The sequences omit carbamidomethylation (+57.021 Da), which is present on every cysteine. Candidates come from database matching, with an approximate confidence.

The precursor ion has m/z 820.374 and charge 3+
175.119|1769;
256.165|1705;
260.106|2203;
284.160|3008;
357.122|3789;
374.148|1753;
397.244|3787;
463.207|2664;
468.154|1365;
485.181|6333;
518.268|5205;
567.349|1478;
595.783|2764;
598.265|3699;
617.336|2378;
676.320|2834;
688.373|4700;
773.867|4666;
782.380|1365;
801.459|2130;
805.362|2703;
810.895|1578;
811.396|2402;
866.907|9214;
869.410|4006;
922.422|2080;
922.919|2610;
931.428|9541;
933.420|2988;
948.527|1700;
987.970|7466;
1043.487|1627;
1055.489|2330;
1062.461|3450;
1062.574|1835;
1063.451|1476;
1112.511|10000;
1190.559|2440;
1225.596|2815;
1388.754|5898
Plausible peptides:
1. [-17.0265]-QNMQLEWDQLKEQENVCQR: 0.99
Modified residues: cyclisation to pyroglutamate on the N-terminus
Formula: C102H159N31O36S2
Backbone bonds with an ion: 12 of 18
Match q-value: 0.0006
Source protein: Chromosome condensation protein dpy-27 (dpy-27, P48996)
Neutral mass: 2458.100 Da
Peak identities:
mz,ion
931.428,y14++
866.907,y13++
987.970,y15++
485.181,b4
773.867,y12++
357.122,b3
598.265,b5
1062.461,y8
933.420,y7
676.320,y5
595.783,y9++
805.362,y6
463.207,y3
922.919,y14-NH3++
1190.559,y9
260.106,MQ internal
922.422,y14-H2O++
175.119,y1
374.148,NMQ internal
1043.487,y16-NH3++
468.154,b4-NH3

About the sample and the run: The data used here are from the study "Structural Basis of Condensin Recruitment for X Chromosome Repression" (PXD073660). The biological material was derived from Caenorhabditis elegans. Conditions of this sample: treatment: BS3 cross-linking; dose: 0.5 mM BS3; extract: in-gel trypsin digest of cross-linked bands. Digestion: trypsin. Instrument: Orbitrap Ascend.